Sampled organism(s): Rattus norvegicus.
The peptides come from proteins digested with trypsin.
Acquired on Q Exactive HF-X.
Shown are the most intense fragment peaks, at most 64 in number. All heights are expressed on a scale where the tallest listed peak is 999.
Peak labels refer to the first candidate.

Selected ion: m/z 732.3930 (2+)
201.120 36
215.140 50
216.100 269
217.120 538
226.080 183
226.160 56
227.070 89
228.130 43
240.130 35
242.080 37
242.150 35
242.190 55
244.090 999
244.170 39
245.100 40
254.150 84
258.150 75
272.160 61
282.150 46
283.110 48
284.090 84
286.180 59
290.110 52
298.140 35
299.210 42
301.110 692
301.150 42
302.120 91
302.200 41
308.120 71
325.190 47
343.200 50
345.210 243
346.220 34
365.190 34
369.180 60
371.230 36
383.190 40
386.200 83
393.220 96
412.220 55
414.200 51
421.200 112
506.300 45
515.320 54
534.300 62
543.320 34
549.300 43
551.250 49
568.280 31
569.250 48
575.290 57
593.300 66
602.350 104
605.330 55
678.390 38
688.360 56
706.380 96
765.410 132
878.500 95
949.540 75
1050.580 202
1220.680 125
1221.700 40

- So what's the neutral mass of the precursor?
  It comes to 1462.771 Da, via (m/z − 1.00728) × 2.

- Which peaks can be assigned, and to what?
  215.140  internal IT
216.100  a2
217.120  y2
226.080  b2-H2O
227.070  b2-NH3
244.090  b2
254.150  internal GIT-H2O
272.160  internal GIT
284.090  b3-NH3
301.110  b3
345.210  y3
386.200  a4
414.200  b4
515.320  y5
568.280  b6-H2O
569.250  b6-NH3
602.350  y6
765.410  y7
878.500  y8
949.540  y9
1050.580  y10
1220.680  y12

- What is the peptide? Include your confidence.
  NEGITALYSGLKPT (99%)

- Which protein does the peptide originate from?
  Mitochondrial ornithine transporter 1 (Slc25a15, A0A0G2K309), residues 259 to 272.

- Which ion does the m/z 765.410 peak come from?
  That peak, m/z 765.410, is y7: the last 7 residues (YSGLKPT), charge 1+.

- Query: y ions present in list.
  y2, y3, y5, y6, y7, y8, y9, y10 and y12.